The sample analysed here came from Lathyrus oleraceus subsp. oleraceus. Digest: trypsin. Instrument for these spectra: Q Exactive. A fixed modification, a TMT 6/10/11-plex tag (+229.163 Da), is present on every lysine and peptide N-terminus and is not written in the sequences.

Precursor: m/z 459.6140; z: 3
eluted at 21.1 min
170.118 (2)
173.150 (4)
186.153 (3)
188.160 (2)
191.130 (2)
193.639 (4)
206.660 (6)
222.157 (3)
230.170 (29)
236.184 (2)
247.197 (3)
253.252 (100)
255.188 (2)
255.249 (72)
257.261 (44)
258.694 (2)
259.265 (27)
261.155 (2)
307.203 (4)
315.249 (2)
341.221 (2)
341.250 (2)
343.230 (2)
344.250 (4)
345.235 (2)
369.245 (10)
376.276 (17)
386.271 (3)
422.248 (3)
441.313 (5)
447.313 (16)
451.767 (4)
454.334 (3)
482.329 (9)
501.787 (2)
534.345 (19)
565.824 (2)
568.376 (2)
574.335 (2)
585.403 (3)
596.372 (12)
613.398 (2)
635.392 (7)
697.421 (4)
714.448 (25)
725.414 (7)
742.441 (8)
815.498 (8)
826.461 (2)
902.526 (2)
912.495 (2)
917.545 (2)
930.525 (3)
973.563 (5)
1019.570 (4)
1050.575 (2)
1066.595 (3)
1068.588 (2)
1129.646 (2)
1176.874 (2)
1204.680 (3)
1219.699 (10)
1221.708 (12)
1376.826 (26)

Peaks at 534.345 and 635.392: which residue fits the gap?
They sit 101.047 apart, and that matches threonine (T) (residue mass 101.048).

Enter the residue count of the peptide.
A total of 8 residues.

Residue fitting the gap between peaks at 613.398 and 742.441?
That is a gap of 129.043, so it matches glutamate (E) (residue mass 129.043).

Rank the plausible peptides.
- RINETSAK	0.99

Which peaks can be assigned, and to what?
193.639 is b1++, 230.170 is cleaved tag, 307.203 is b3++, 376.276 is y1, 386.271 is b1, 422.248 is b5++, 447.313 is y2, 482.329 is b2-NH3, 534.345 is y3, 585.403 is a3, 596.372 is b3-NH3, 613.398 is b3, 635.392 is y4, 714.448 is a4, 725.414 is b4-NH3, 742.441 is b4, 826.461 is b5-NH3, 902.526 is a6, 930.525 is b6, 1376.826 is precursor